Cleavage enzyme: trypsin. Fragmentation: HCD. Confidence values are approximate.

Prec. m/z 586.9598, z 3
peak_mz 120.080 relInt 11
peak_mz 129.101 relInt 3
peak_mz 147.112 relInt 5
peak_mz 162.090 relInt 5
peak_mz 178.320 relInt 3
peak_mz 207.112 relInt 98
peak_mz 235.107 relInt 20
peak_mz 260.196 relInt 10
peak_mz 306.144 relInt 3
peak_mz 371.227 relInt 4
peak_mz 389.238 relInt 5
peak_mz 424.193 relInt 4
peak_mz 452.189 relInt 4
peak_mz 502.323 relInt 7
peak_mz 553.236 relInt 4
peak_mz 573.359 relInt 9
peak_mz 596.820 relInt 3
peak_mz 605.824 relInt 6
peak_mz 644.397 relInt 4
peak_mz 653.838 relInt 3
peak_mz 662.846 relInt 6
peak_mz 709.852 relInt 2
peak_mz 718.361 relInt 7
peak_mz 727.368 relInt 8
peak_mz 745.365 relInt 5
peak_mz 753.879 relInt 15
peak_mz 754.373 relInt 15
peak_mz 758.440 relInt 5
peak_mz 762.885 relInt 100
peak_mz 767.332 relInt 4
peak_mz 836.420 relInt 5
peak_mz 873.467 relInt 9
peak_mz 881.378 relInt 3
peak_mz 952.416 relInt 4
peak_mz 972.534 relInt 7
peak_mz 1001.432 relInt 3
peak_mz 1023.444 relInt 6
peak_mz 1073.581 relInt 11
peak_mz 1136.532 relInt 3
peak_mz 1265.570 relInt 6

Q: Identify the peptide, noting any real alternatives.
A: SFAENHTVDNAAIELK
Match confidence: secure, 99%

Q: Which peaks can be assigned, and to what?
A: 762.885 y14++; 207.112 a2; 235.107 b2; 754.373 y14-NH3++; 753.879 y14-H2O++; 120.080 immonium F; 1073.581 y10; 260.196 y2; 873.467 y8; 573.359 y5; 727.368 y13++; 972.534 y9; 502.323 y4; 718.361 y13-H2O++; 662.846 y12++; 605.824 y11++; 836.420 y15++; 389.238 y3; 147.112 y1; 758.440 y7; 452.189 int(AENH); 644.397 y6; 371.227 y3-H2O; 129.101 y1-H2O; 306.144 b3; 653.838 y12-H2O++; 1001.432 b9; 596.820 y11-H2O++

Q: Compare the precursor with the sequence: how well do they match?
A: Using the theoretical m/z of 586.9601, one obtains an error of -0.5 ppm.

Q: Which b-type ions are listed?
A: b2, b3 and b9.

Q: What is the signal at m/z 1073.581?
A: m/z 1073.581 = y10; the last 10 residues (TVDNAAIELK), charge 1+.